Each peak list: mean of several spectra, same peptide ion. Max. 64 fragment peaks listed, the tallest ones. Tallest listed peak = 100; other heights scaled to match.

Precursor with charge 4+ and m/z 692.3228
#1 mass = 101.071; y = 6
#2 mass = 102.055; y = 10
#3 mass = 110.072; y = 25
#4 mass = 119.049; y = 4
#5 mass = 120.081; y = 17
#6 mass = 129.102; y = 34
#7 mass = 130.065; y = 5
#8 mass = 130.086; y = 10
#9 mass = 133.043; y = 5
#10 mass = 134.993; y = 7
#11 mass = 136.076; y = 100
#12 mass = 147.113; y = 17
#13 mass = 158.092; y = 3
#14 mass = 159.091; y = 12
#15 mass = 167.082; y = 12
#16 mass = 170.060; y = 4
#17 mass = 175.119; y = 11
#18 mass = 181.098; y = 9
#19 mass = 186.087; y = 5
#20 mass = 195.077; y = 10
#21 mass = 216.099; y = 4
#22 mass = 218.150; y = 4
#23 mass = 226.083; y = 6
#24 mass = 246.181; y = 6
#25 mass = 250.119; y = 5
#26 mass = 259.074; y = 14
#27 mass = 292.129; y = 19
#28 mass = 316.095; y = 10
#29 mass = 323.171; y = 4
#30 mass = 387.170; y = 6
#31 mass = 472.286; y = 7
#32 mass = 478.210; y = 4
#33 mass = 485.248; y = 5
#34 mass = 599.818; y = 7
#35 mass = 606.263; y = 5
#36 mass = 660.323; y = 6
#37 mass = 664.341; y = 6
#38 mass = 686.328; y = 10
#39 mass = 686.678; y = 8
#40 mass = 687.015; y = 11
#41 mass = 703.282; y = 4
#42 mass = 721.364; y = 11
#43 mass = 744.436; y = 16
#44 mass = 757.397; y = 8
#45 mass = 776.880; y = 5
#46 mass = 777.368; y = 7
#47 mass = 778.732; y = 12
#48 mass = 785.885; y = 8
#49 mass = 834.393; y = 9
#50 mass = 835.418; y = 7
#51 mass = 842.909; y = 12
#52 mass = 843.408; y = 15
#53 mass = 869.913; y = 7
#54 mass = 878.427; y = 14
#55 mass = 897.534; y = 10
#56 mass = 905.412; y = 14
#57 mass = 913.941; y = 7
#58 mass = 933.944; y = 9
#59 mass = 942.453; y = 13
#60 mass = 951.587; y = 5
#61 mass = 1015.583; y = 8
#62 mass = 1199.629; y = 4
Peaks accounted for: 147.113: y1, 246.181: y2, 897.534: y7, 599.818: y9^2, 664.341: y10^2, 721.364: y11^2, 785.885: y12^2, 842.909: y13^2, 878.427: y14^2, 913.941: y15^2, 942.453: y16^2, 292.129: b2, 478.210: b3, 606.263: b4, 129.102: y1-H2O, 130.086: y1-NH3, 776.880: y12-H2O^2, 777.368: y12-NH3^2, 834.393: y13-NH3^2, 869.913: y14-NH3^2, 933.944: y16-NH3^2, 703.282: b5-NH3, 158.092: int AN-CO, 186.087: int AN, 101.071: immonium Q, 102.055: immonium E, 120.081: immonium F, 136.076: immonium Y, 159.091: immonium W, 843.408: y13^2 13C
Peptide matches:
#1 YQWQNYGAANENEWDGYRFKVK (99%)
Mods: none
Monoisotopic mass: 2765.2623 Da
Stretches of unproven order: Y1-Q2, N5-Y6, W14-D15, G16-K20

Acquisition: The sample was prepared from Escherichia coli. The method of fragmentation was HCD.